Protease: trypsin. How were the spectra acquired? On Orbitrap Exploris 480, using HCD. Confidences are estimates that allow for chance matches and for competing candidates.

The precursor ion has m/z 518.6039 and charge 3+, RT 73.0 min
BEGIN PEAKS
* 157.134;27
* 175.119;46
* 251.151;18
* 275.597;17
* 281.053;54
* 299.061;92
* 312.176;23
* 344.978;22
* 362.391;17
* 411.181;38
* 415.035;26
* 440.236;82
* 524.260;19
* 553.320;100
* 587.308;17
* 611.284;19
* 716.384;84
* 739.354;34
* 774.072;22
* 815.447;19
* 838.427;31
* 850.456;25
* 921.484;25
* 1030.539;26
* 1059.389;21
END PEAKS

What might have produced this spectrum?
SWHLSQVYLQHR
Probability correct: 99%
Close rivals: nothing close

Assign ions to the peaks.
175.12: y1, 251.15: int. HL, 312.18: y2, 411.18: b3, 440.24: y3, 524.26: b4, 553.32: y4, 611.28: b5, 716.38: y5, 739.35: b6, 815.45: y6, 838.43: b7, 1030.54: y8

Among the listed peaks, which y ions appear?
y1, y2, y3, y4, y5, y6 and y8.

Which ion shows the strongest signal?
Assignment for m/z 553.320: y4, i.e. the last 4 residues (LQHR), charge 1+.

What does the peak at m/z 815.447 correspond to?
Ion: y6. m/z: 815.447. Corresponds to the last 6 residues (VYLQHR), charge 1+.

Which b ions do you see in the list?
b3, b4, b5, b6 and b7.